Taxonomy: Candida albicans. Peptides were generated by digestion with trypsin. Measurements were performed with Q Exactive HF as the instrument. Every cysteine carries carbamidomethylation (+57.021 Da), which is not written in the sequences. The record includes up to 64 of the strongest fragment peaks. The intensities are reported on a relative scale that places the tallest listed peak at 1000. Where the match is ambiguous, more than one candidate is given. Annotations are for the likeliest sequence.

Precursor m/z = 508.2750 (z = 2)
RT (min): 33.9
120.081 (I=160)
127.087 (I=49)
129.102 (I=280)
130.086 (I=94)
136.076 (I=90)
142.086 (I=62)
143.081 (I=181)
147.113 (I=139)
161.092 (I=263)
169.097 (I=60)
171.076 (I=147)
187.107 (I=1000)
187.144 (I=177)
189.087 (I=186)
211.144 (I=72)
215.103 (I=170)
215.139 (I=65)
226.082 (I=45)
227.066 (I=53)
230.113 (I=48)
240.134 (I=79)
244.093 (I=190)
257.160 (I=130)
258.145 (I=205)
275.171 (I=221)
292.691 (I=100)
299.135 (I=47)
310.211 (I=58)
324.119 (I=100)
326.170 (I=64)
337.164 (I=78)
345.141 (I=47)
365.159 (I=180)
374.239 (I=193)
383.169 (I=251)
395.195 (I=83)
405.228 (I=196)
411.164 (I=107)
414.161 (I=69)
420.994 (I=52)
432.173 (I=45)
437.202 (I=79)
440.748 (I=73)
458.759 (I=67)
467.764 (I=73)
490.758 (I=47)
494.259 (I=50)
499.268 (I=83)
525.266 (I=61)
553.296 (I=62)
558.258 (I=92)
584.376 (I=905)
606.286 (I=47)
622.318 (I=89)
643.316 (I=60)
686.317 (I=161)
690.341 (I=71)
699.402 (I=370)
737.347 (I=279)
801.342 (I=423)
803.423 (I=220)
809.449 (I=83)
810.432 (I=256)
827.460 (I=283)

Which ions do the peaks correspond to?
129.102: y1-H2O, 130.086: y1-NH3, 147.113: y1, 161.092: a2, 171.076: b2-H2O, 189.087: b2, 257.160: y2-H2O, 258.145: y2-NH3, 275.171: y2, 292.691: y5^2, 299.135: b3-H2O, 310.211: int PLV, 326.170: int DPL, 345.141: int TQD, 374.239: y3, 405.228: y7-H2O^2, 414.161: b4-H2O, 432.173: b4, 499.268: p-H2O^2, 584.376: y5, 699.402: y6, 809.449: y7-H2O, 810.432: y7-NH3, 827.460: y7

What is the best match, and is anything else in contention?
STQDPLVQK (confident, 99%)
Probably mixed in: DVDGAYM[+15.9949]TK [z=2] - 215.103: b2, 395.195: y3, 558.258: y4, 686.317: y6, 801.342: y7